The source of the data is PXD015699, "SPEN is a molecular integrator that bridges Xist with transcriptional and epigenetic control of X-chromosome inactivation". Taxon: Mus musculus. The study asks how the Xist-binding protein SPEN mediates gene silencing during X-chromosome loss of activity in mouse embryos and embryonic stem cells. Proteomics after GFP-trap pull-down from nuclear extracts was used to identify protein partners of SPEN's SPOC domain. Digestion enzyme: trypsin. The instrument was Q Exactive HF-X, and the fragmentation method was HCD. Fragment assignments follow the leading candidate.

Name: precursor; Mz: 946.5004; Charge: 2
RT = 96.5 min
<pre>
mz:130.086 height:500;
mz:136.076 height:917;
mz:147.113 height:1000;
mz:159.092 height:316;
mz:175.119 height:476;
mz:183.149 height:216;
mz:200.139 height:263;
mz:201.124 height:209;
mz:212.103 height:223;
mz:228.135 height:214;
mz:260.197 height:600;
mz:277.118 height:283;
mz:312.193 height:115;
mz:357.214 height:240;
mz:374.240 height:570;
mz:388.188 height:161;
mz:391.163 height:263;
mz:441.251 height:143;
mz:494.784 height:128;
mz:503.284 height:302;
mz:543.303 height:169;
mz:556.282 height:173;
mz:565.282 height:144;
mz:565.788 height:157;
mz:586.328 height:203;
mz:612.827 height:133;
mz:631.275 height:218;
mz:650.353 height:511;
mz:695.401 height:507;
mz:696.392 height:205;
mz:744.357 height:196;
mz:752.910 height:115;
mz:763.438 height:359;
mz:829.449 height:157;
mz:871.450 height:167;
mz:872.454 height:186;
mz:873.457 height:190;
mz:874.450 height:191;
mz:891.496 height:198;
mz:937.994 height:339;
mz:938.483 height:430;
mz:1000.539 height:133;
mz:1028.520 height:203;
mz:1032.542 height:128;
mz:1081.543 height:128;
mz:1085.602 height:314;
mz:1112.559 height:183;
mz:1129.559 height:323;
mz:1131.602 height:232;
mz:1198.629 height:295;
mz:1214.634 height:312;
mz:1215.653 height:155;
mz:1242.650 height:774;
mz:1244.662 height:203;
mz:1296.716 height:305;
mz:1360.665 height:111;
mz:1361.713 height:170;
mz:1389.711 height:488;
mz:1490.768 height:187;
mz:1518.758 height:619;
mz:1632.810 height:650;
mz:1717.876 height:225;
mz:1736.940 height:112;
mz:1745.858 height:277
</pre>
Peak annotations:
y1	147.113
y2	260.197
y3	374.240
y4	503.284
y5	650.353
y6	763.438
y11^2	695.401
y12^2	752.910
b3	388.188
b5	631.275
b6	744.357
b8	1028.520
b9	1129.559
b9^2	565.282
b10	1242.650
b11	1389.711
b12	1518.758
b13	1632.810
b14	1745.858
b14^2	873.457
y1-NH3	130.086
y3-NH3	357.214
y9-NH3	1131.602
b9-NH3	1112.559
b9-H2O^2	556.282
b10-H2O^2	612.827
a12	1490.768
parent-NH3^2	937.994
int NL-CO	200.139
int NL	228.135
int FE	277.118
int FEN	391.163
imm. Y	136.076
b9^2 iso1	565.788
Assignment: (pyro)-QYLDQIRQTIFENLK
Confidence: 99%
Mods: cyclisation to pyroglutamate on the N-terminus
Elemental formula: C86H134N22O26
Theoretical neutral mass: 1890.9840 Da
Precursor error: +1.2 ppm
Share of listed intensity explained: 66%
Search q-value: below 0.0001
Source protein: Histone deacetylase 3 (Hdac3, O88895)
Location: 353-367
Taxon: Mus musculus
Order not shown by the fragments: Q1-L3, R7-Q8